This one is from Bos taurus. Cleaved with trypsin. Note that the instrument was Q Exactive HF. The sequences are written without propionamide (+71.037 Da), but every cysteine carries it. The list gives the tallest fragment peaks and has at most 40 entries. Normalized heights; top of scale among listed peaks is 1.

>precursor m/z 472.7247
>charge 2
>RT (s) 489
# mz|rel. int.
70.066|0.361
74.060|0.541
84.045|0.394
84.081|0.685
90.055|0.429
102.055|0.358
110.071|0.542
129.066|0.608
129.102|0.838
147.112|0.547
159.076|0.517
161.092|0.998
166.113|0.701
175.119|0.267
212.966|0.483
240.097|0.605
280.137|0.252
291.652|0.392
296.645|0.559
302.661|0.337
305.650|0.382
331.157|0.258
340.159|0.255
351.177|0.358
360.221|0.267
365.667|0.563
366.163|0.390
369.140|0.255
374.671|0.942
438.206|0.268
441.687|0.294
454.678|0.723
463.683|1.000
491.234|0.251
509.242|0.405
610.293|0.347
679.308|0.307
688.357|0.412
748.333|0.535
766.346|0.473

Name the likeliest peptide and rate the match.
AAHASATSSAA, 0.99

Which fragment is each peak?
161.09 [y2]; 296.65 [b7-H2O^2+]; 110.07 [imm. H]; 74.06 [imm. T]; 766.35 [b9-H2O]; 90.06 [y1]; 509.24 [b6]; 305.65 [b7^2+]; 351.18 [b4]; 610.29 [b7]; 679.31 [b8-H2O]; 438.21 [b5]; 340.16 [b8-H2O^2+]; 280.14 [b3]; 491.23 [b6-H2O]